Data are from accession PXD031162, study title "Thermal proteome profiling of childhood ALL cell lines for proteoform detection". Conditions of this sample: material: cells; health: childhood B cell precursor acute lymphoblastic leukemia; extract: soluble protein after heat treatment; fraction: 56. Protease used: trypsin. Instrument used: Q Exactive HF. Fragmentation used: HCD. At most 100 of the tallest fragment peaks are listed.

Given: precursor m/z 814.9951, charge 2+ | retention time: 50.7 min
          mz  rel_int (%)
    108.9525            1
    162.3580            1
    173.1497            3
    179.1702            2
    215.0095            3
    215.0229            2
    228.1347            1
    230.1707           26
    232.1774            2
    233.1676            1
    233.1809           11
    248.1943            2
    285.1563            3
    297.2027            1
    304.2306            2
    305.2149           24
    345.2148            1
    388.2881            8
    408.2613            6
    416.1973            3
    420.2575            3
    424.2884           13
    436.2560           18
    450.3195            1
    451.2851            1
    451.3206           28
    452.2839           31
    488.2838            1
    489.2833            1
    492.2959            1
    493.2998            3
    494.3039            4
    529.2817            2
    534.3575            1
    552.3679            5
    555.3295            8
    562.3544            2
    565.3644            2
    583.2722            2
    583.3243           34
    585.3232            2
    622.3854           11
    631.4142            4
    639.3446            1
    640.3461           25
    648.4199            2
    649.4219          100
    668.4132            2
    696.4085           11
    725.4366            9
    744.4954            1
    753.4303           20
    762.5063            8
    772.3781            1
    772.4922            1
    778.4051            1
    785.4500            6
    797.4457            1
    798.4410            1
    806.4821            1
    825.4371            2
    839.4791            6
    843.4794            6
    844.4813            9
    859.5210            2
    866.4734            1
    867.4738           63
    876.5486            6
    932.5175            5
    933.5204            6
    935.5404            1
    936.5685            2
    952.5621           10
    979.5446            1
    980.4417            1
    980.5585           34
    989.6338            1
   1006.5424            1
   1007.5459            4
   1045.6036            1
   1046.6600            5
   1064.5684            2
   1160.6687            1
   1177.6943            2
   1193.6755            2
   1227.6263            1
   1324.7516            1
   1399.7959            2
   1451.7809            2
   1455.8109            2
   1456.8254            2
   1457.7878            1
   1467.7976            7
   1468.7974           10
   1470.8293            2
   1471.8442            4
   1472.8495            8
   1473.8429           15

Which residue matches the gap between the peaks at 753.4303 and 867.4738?
The observed gap, 114.0435, agrees with the residue mass of asparagine (N), 114.0429.

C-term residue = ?
That is lysine (K).

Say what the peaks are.
228.13 (IN internal), 285.16 (GIN internal), 305.21 (tag ion), 416.20 (MGIN internal), 424.29 (a1), 451.32 (y1), 452.28 (b1), 534.36 (y2-H2O), 552.37 (y2), 555.33 (a2), 583.32 (b2), 631.41 (y3-H2O), 640.35 (b3), 649.42 (y3), 725.44 (a4), 744.50 (y4-H2O), 753.43 (b4), 762.51 (y4), 806.48 (p-NH3++), 839.48 (a5), 859.52 (y5-NH3), 867.47 (b5), 876.55 (y5), 952.56 (a6), 980.56 (b6), 989.63 (y6), 1046.66 (y7), 1177.69 (y8)

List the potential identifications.
* (+304.21)-FMGINIPTK(+304.21) (highly likely, 90%)